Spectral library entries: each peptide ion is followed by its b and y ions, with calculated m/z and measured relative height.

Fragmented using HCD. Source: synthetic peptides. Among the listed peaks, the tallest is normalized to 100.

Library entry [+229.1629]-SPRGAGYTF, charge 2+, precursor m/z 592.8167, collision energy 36
<pre>
166.086=83 y1
267.134=100 y2
314.192=11 b4^2
317.202=69 b1
349.711=6 b5^2
378.222=33 b6^2
459.753=50 b7^2
510.277=81 b8^2
570.356=11 b3
698.415=6 b5
755.436=19 b6
771.378=3 y7
868.431=69 y8
918.500=25 b7
1019.547=8 b8
</pre>

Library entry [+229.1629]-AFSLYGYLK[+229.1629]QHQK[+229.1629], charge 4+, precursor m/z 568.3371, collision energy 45
<pre>
301.207=40 b1
321.200=7 y3^2
376.276=74 y1
448.276=51 b2
504.334=47 y2
535.308=100 b3
563.858=7 y5^2
620.401=32 y6^2
641.393=23 y3
648.392=59 b4
730.443=9 y8^2
751.445=8 b9^2
769.452=7 y4
811.455=14 b5
868.477=27 b6
1031.540=6 b7
1144.624=4 b8
</pre>

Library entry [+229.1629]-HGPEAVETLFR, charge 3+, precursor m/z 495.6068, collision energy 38
<pre>
175.119=31 y1
184.118=16 b1^2
212.629=19 b2^2
261.155=18 b3^2
322.187=17 y2
325.677=90 b4^2
361.195=82 b5^2
367.229=41 b1
410.729=2 b6^2
418.237=5 y7^2
424.251=100 b2
435.271=13 y3
475.251=1 b7^2
536.319=41 y4
650.346=23 b4
665.362=51 y5
721.383=23 b5
764.430=17 y6
820.451=2 b6
835.467=11 y7
964.510=4 y8
</pre>

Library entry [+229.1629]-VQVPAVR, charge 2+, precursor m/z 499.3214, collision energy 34
<pre>
175.119=100 y1
274.187=3 y2
329.239=37 b1
345.224=1 y3
442.277=21 y4
457.297=44 b2
541.346=12 y5
556.366=78 b3
653.418=4 b4
669.404=35 y6
724.456=54 b5
823.524=24 b6
</pre>

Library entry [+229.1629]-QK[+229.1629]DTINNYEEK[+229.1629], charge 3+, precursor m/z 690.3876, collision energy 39
<pre>
358.229=12 b1
376.276=33 y1
415.760=100 b3^2
466.284=48 b4^2
505.318=33 y2
522.826=18 b5^2
579.848=32 b6^2
634.361=30 y3
636.869=32 b7^2
718.401=7 b8^2
782.922=6 b9^2
797.424=18 y4
830.514=8 b3
847.443=3 b10^2
856.467=5 y10^2
911.467=22 y5
931.561=5 b4
1025.510=9 y6
1044.645=3 b5
1138.594=1 y7
1239.642=4 y8
1272.731=2 b7
1435.795=2 b8
</pre>

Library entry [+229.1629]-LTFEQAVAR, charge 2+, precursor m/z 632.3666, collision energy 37
<pre>
175.119=100 y1
246.156=15 y2
343.254=57 b1
345.224=9 y3
416.262=10 y4
444.302=35 b2
544.320=37 y5
591.370=34 b3
673.363=10 y6
720.413=47 b4
820.431=21 y7
848.472=43 b5
919.509=53 b6
921.479=54 y8
1018.577=14 b7
1089.614=13 b8
</pre>

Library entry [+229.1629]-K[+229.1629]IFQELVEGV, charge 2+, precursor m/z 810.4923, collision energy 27
<pre>
118.086=2 y1
175.108=1 y2
304.150=5 y3
403.219=3 y4
552.845=18 b5^2
587.428=3 b1
609.387=51 b6^2
658.921=93 b7^2
700.512=2 b2
723.442=100 b8^2
751.953=31 b9^2
847.581=2 b3
975.639=3 b4
1104.682=4 b5
1217.766=6 b6
1316.834=6 b7
</pre>

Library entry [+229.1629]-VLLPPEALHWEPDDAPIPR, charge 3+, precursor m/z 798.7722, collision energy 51
<pre>
175.119=14 y1
272.172=22 y2
329.239=72 b1
385.256=2 y3
442.323=100 b2
482.309=8 y4
553.346=42 y5
555.407=97 b3
652.460=2 b4
668.373=7 y6
878.555=3 b6
880.452=5 y8
949.592=3 b7
</pre>

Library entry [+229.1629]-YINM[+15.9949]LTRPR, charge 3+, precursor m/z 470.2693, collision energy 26
<pre>
175.119=49 y1
214.640=8 y3^2
272.172=67 y2
321.706=24 y5^2
393.234=32 b1
395.224=25 y6^2
428.273=10 y3
452.245=10 y7^2
506.318=49 b2
508.787=11 y8^2
529.320=46 y4
569.318=33 b7^2
617.844=27 b8^2
620.361=100 b3
642.405=17 y5
767.396=36 b4
880.480=5 b5
</pre>